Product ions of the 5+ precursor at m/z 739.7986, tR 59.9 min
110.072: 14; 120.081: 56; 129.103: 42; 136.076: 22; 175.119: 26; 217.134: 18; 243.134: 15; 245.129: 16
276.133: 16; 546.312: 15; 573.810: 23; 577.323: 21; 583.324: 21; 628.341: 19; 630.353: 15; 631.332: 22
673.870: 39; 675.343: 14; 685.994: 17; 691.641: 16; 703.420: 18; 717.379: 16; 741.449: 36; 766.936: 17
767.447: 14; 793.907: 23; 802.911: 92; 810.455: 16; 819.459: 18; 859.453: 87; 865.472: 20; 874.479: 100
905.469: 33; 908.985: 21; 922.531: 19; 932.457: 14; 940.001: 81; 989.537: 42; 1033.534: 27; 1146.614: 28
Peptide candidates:
#1 GVKAKEVFQRFLESQMVIEESILQSDKALTDR - 0.90
PTMs: none
Elemental formula: C162H268N44O52S
Calculated monoisotopic mass: 3693.9400 Da
Protein: Guanylate-binding protein 6 (GBP6, Q6ZN66)
Position in protein: 453-484
Observed mass: 3693.957 Da
Assigned peaks:
  874.479 b15^2+
  802.911 y14^2+
  859.453 y15^2+
  940.001 b16^2+
  120.081 immonium F
  129.103 a2
  989.537 b17^2+
  673.870 y12^2+
  905.469 y8
  1146.614 y10
  1033.534 y9
  175.119 y1
  573.810 y10^2+
  793.907 y14-H2O^2+
  908.985 y16^2+
  583.324 b15^3+
  865.472 b15-H2O^2+
  766.936 b13^2+
  276.133 internal FQ
  810.455 b14^2+
  243.134 internal LE
  630.353 y11^2+

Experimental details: Sample species: Homo sapiens. Proteins were digested with trypsin. Precursor fragmentation: HCD.